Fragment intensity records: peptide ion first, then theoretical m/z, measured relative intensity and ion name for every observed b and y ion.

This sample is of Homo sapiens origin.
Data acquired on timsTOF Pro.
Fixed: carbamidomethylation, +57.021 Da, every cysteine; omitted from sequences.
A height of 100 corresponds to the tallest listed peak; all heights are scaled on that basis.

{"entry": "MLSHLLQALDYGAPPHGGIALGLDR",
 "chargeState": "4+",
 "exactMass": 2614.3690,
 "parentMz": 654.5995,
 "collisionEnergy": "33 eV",
 "mz": [412.228, 447.747, 504.783, 553.309, 601.836, 637.354, 644.373, 665.865, 695.391, 747.397, 804.910, 814.478, 823.449, 871.500, 894.487, 901.456, 1007.571, 1105.611, 1202.664],
 "intensity": [18, 40, 95, 35, 85, 87, 47, 45, 57, 37, 79, 24, 100, 70, 34, 34, 21, 32, 40],
 "label": ["b7^2", "b8^2", "y10^2", "y11^2", "y12^2", "y13^2", "y6", "y14^2", "b6", "y15^2", "y16^2", "y8", "b7", "y9", "b8", "b17^2", "b9", "y11", "y12"]}

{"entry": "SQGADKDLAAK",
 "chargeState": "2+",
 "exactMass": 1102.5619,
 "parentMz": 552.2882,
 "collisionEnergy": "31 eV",
 "mz": [216.098, 273.119, 289.187, 459.183, 645.393, 760.420, 831.457, 888.479, 957.464],
 "intensity": [96, 61, 100, 99, 45, 76, 73, 56, 43],
 "label": ["b2", "b3", "y3", "b5", "y6", "y7", "y8", "y9", "b10"]}

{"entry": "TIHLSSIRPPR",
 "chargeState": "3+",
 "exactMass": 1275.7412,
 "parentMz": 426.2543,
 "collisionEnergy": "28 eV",
 "mz": [352.198, 363.224, 369.224, 406.741, 463.283, 465.282, 525.326, 531.812, 588.354, 725.442, 752.430, 812.474, 908.531, 925.558],
 "intensity": [60, 58, 55, 63, 100, 60, 52, 74, 81, 48, 52, 25, 37, 35],
 "label": ["b3", "y6^2", "y3", "y7^2", "y8^2", "b4", "y4", "y9^2", "y10^2", "y6", "b7", "y7", "b8", "y8"]}

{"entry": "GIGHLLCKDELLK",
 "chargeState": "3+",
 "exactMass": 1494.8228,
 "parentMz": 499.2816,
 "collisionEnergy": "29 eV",
 "mz": [260.197, 365.193, 373.281, 478.277, 497.761, 502.324, 562.282, 591.361, 617.350, 663.366, 751.392, 905.476, 1018.560],
 "intensity": [89, 78, 48, 85, 100, 88, 35, 76, 65, 66, 43, 31, 42],
 "label": ["y2", "b4", "y3", "b5", "b9^2", "y4", "b10^2", "b6", "y5", "y11^2", "b7", "y7", "y8"]}

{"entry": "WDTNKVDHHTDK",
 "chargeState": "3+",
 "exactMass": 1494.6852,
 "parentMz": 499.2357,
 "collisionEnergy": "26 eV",
 "mz": [319.156, 363.187, 500.246, 597.797, 637.305, 655.310, 675.297, 752.332, 851.401, 979.496],
 "intensity": [100, 49, 66, 92, 50, 77, 50, 49, 53, 56],
 "label": ["y5^2", "y3", "y4", "y10^2", "y5", "y11^2", "b11^2", "y6", "y7", "y8"]}

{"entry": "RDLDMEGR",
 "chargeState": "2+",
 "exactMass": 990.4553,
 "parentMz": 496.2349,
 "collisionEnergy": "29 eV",
 "mz": [232.140, 385.219, 492.223, 500.246, 607.250, 720.334, 760.329, 817.351, 835.361],
 "intensity": [49, 78, 48, 58, 56, 70, 52, 58, 100],
 "label": ["y2", "b3", "y4", "b4", "y5", "y6", "b6", "b7", "y7"]}

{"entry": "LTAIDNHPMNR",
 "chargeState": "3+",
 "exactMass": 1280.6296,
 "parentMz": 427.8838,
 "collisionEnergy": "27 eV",
 "mz": [383.198, 420.202, 442.196, 498.738, 514.287, 517.255, 554.266, 654.314, 768.357, 883.384, 996.468],
 "intensity": [47, 31, 73, 37, 33, 90, 82, 41, 48, 100, 45],
 "label": ["b7^2", "y3", "y7^2", "y8^2", "b5", "y4", "b10^2", "y5", "y6", "y7", "y8"]}

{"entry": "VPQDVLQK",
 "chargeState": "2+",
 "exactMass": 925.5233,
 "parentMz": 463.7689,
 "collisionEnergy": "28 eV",
 "mz": [275.171, 388.255, 440.214, 487.324, 539.282, 602.351, 652.366, 730.409, 780.425, 827.462],
 "intensity": [79, 29, 48, 45, 25, 46, 35, 82, 34, 100],
 "label": ["y2", "y3", "b4", "y4", "b5", "y5", "b6", "y6", "b7", "y7"]}

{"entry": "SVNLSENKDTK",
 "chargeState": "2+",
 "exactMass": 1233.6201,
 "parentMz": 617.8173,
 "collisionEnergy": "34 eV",
 "mz": [248.160, 301.151, 363.187, 491.282, 501.267, 605.325, 734.368, 744.352, 821.400, 934.484, 987.474, 1048.527],
 "intensity": [99, 100, 45, 42, 37, 16, 75, 26, 48, 29, 39, 17],
 "label": ["y2", "b3", "y3", "y4", "b5", "y5", "y6", "b7", "y7", "y8", "b9", "y9"]}

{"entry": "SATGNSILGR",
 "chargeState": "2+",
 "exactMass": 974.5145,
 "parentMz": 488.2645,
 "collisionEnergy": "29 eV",
 "mz": [232.140, 345.224, 458.309, 545.341, 659.383, 716.405, 817.453, 888.490],
 "intensity": [80, 100, 36, 46, 79, 95, 84, 65],
 "label": ["y2", "y3", "y4", "y5", "y6", "y7", "y8", "y9"]}

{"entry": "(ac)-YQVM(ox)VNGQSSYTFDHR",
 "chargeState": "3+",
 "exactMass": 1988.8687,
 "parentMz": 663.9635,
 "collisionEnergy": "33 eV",
 "mz": [312.178, 419.696, 427.205, 463.212, 506.728, 574.273, 580.244, 599.268, 656.289, 675.321, 779.341, 838.384, 925.416, 1012.448],
 "intensity": [42, 54, 61, 21, 100, 42, 38, 45, 53, 58, 34, 40, 50, 19],
 "label": ["y2", "y6^2", "y3", "y7^2", "y8^2", "y4", "b4", "y10^2", "y11^2", "y5", "y13^2", "y6", "y7", "y8"]}

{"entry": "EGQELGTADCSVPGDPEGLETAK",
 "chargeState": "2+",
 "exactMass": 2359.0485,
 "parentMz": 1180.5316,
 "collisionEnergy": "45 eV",
 "mz": [315.130, 448.240, 557.257, 614.278, 715.326, 844.441, 959.468, 1016.490, 1061.420, 1113.542, 1247.521, 1299.643, 1459.673],
 "intensity": [100, 91, 54, 84, 57, 78, 38, 100, 45, 72, 87, 38, 22],
 "label": ["b3", "y4", "b5", "b6", "b7", "y8", "y9", "y10", "b10", "y11", "b12", "y13", "y14"]}